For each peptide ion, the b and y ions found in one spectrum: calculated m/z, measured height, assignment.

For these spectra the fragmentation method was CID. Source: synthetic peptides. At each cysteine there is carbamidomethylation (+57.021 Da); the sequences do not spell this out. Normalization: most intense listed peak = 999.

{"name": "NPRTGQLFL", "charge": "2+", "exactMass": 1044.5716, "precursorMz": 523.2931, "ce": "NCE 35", "peak_list": [[212.103,5,"b2"],[235.130,1,"b4(2+)"],[263.640,1,"b5(2+)"],[279.170,179,"y2"],[327.670,2,"b6(2+)"],[368.204,51,"b3"],[384.212,97,"b7(2+)"],[392.254,52,"y3"],[417.745,1,"y7(2+)"],[457.746,999,"b8(2+)"],[466.272,54,"y8(2+)"],[469.252,13,"b4"],[526.273,1,"b5"],[577.334,7,"y5"],[654.332,97,"b6"],[678.382,33,"y6"],[767.416,308,"b7"],[834.483,17,"y7"],[914.484,47,"b8"],[931.536,2,"y8"]]}

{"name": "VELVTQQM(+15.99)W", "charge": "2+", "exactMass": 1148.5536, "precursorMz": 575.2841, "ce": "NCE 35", "peak_list": [[205.097,66,"y1"],[229.118,66,"b2"],[342.202,281,"b3"],[352.133,73,"y2"],[441.271,647,"b4"],[480.191,314,"y3"],[542.318,115,"b5"],[608.250,138,"y4"],[670.377,285,"b6"],[709.297,999,"y5"],[798.436,69,"b7"],[808.366,85,"y6"],[921.450,22,"y7"],[945.471,159,"b8"],[1050.492,3,"y8"]]}

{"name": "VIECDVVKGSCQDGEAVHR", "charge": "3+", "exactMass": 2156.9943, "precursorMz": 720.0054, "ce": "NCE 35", "peak_list": [[213.160,16,"b2"],[241.645,8,"y4(2+)"],[306.167,4,"y5(2+)"],[312.178,35,"y2"],[334.677,21,"y6(2+)"],[342.202,21,"b3"],[392.191,11,"y7(2+)"],[411.246,34,"y3"],[456.220,12,"y8(2+)"],[472.250,11,"b8(2+)"],[482.283,61,"y4"],[502.233,24,"b4"],[536.235,36,"y9(2+)"],[544.276,40,"b10(2+)"],[579.751,21,"y10(2+)"],[608.262,73,"y11(2+)"],[611.326,33,"y5"],[617.260,53,"b5"],[624.292,26,"b11(2+)"],[668.347,97,"y6"],[672.310,105,"y12(2+)"],[688.321,269,"b12(2+)"],[745.834,27,"b13(2+)"],[771.378,114,"y14(2+)"],[783.374,49,"y7"],[815.397,47,"b7"],[828.892,178,"y15(2+)"],[838.866,24,"b15(2+)"],[874.385,28,"b16(2+)"],[908.907,340,"y16(2+)"],[911.433,59,"y8"],[923.919,16,"b17(2+)"],[943.492,19,"b8"],[973.428,999,"y17(2+)"],[992.449,61,"b18(2+)"],[1000.513,32,"b9"],[1029.970,94,"y18(2+)"],[1071.464,12,"y9"],[1087.545,16,"b10"],[1158.496,4,"y10"],[1215.517,17,"y11"],[1247.576,8,"b11"],[1375.634,5,"b12"],[1490.661,9,"b13"],[1547.683,1,"b14"]]}

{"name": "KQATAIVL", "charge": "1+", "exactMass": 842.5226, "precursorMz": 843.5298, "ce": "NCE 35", "peak_list": [[257.161,12,"b2"],[328.198,25,"b3"],[344.254,2,"y3"],[415.292,1,"y4"],[429.246,29,"b4"],[500.283,106,"b5"],[516.339,5,"y5"],[587.376,9,"y6"],[613.367,584,"b6"],[712.435,999,"b7"],[715.435,38,"y7"]]}

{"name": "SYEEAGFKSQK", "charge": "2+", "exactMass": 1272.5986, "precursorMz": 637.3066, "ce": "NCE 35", "peak_list": [[251.103,280,"b2"],[275.171,33,"y2"],[319.187,2,"y5(2+)"],[347.698,13,"y6(2+)"],[362.203,414,"y3"],[380.145,190,"b3"],[383.216,42,"y7(2+)"],[447.738,82,"y8(2+)"],[490.298,216,"y4"],[509.188,166,"b4"],[512.259,449,"y9(2+)"],[564.254,11,"b10(2+)"],[580.225,86,"b5"],[593.791,163,"y10(2+)"],[637.246,1,"b6"],[637.367,1,"y5"],[694.388,999,"y6"],[765.425,840,"y7"],[784.315,183,"b7"],[894.468,661,"y8"],[912.410,58,"b8"],[999.442,95,"b9"],[1023.511,470,"y9"],[1127.500,221,"b10"],[1186.574,1,"y10"]]}

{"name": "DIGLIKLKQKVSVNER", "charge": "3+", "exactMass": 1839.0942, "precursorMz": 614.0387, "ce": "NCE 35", "peak_list": [[175.119,24,"y1"],[229.118,58,"b2"],[259.140,3,"y4(2+)"],[286.140,123,"b3"],[304.162,3,"y2"],[352.190,5,"y6(2+)"],[377.247,5,"b7(2+)"],[399.224,87,"b4"],[416.238,89,"y7(2+)"],[418.204,34,"y3"],[480.267,31,"y8(2+)"],[505.324,70,"b9(2+)"],[512.308,75,"b5"],[517.273,62,"y4"],[544.315,34,"y9(2+)"],[569.371,143,"b10(2+)"],[600.857,118,"y10(2+)"],[604.305,285,"y5"],[640.403,15,"b6"],[662.422,55,"b12(2+)"],[664.904,283,"y11(2+)"],[703.373,323,"y6"],[711.956,34,"b13(2+)"],[721.446,269,"y12(2+)"],[753.487,49,"b7"],[777.988,75,"y13(2+)"],[806.499,999,"y14(2+)"],[831.468,115,"y7"],[833.499,266,"b15(2+)"],[863.041,19,"y15(2+)"],[881.582,50,"b8"],[959.527,36,"y8"],[1009.640,39,"b9"],[1087.622,10,"y9"],[1137.735,7,"b10"],[1200.706,9,"y10"],[1236.804,1,"b11"],[1328.801,1,"y11"],[1441.885,1,"y12"]]}

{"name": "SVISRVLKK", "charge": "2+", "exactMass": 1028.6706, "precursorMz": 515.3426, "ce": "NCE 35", "peak_list": [[147.113,38,"y1"],[187.108,114,"b2"],[244.184,10,"y4(2+)"],[272.166,3,"b5(2+)"],[275.208,90,"y2"],[300.192,33,"b3"],[321.700,4,"b6(2+)"],[322.234,1,"y5(2+)"],[365.750,18,"y6(2+)"],[378.242,3,"b7(2+)"],[387.224,26,"b4"],[388.292,46,"y3"],[422.292,232,"y7(2+)"],[442.290,40,"b8(2+)"],[471.827,47,"y8(2+)"],[487.360,246,"y4"],[543.325,71,"b5"],[642.393,133,"b6"],[643.461,66,"y5"],[730.493,223,"y6"],[755.477,536,"b7"],[843.577,265,"y7"],[883.572,999,"b8"],[942.646,2,"y8"]]}